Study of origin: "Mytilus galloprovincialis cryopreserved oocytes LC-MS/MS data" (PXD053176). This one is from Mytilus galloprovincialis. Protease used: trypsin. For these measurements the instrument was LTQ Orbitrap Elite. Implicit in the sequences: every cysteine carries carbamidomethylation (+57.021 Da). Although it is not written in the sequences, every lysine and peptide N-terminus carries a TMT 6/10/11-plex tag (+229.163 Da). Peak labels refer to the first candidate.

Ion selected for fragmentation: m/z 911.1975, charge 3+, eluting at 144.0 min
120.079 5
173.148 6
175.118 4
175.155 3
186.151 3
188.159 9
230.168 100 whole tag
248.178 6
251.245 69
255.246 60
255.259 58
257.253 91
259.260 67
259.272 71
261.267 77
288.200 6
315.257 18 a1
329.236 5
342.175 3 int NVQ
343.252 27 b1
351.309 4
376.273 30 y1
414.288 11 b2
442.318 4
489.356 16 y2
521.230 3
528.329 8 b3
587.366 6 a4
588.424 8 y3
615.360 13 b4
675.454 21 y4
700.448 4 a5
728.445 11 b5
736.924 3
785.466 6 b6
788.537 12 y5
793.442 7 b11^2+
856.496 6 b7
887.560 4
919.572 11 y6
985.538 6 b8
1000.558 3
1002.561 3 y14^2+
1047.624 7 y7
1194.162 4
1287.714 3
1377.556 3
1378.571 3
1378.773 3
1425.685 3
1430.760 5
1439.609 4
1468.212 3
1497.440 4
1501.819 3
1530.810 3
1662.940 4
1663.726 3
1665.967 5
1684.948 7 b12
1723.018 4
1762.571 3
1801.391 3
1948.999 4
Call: LANSLGAEKENVQMISVLK
Probability correct: 99%
Formula: C112[13C]12H214N27[15N]3O35S
Theoretical neutral mass: 2730.5922 Da
Error: -7.9 ppm
Share of listed intensity explained: 35%
Observed mass: 2730.571 Da
Residues the ladder does not order: K9-N11